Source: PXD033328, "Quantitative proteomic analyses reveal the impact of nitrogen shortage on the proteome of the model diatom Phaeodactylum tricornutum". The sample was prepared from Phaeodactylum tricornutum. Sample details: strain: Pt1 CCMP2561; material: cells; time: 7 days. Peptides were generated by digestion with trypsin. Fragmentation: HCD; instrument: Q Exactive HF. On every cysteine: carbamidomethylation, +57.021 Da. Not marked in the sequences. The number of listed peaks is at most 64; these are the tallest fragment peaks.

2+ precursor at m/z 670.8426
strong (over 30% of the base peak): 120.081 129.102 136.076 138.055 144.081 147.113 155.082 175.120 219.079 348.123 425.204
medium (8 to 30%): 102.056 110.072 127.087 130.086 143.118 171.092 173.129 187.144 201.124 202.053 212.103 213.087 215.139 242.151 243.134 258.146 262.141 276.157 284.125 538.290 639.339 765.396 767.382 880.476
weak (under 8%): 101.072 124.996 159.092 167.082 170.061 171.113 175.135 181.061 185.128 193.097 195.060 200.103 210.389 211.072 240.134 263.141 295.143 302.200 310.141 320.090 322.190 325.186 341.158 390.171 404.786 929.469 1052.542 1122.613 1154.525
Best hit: AM[Oxidation]ELLQTIYDK, 99%
Modified residues: oxidation on M2; Chemical formula: C59H97N13O20S; Calculated monoisotopic mass: 1339.6694 Da; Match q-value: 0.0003; From protein: NADP-dependent oxidoreductase domain-containing protein (PTTT1_LOCUS47048, A0A8J9TLN5); Measured neutral mass: 1339.671 Da
Fragment annotation:
147.113: y1 +K
262.141: y2 +D
425.204: y3 +Y
538.290: y4 +I
639.339: y5 +T
767.382: y6 +Q
880.476: y7 +L
1122.613: y9 +EL
219.079: b2 +AM[Oxidation]
348.123: b3 +E
129.102: y1-H2O
130.086: y1-NH3
155.082: b2-CH4SO
284.125: b3-CH4SO
390.171: M[Oxidation]EL internal
101.072: Q immonium
102.056: E immonium
136.076: Y immonium